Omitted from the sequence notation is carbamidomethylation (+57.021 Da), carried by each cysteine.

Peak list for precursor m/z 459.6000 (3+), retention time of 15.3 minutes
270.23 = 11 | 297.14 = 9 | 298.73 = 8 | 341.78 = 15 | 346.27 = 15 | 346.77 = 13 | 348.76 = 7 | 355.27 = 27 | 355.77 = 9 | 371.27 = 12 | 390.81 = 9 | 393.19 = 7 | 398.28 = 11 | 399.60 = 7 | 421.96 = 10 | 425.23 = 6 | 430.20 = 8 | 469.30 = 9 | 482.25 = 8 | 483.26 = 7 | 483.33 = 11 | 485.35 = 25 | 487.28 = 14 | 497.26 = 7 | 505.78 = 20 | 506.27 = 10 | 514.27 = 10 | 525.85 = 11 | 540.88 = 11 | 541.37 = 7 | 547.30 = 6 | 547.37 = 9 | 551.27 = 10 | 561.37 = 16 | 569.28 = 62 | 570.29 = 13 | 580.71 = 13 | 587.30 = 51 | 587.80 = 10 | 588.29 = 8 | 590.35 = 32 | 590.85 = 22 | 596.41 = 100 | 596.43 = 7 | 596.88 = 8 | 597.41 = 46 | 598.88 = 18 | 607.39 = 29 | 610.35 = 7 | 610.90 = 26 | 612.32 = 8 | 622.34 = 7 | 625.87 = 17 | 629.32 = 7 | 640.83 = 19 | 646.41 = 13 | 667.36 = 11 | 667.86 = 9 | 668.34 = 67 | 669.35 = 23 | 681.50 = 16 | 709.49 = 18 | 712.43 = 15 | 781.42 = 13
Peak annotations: b5 (596.41) | y6 (668.34) | y5 (569.28) | b6(2+) (355.27) | y6+i (669.35) | b6 (709.49) | y7 (781.42) | y5+i (570.29) | b3 (371.27) | b2 (270.23) | b10(2+) (540.88) | y5-H2O (551.27) | y2 (297.14) | y4 (482.25) | b5(2+) (298.73) | y3 (425.23)
Candidate sequences: {"LRTPKIVSGKDY": "99%"}
PTMs: none; Chemical formula: C62H105N17O18; Mass error: -3.0 ppm; Share of listed intensity explained: 37%; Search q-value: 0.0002; Source protein: L-lactate dehydrogenase A chain (LDHA, P00338); Neutral mass: 1375.778 Da; Residues whose order the peaks leave open: L1-R2, P4-K5, D11-Y12

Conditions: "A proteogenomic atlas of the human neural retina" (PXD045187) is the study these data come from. The specimen is from Homo sapiens. Sample details: material: neural retina; clinical group: healthy (no visual impairment). Peptides were generated by digestion with chymotrypsin. Tandem mass spectra were obtained on timsTOF Pro 2. Low-resolution MS/MS; allow 0.5 m/z on fragment masses.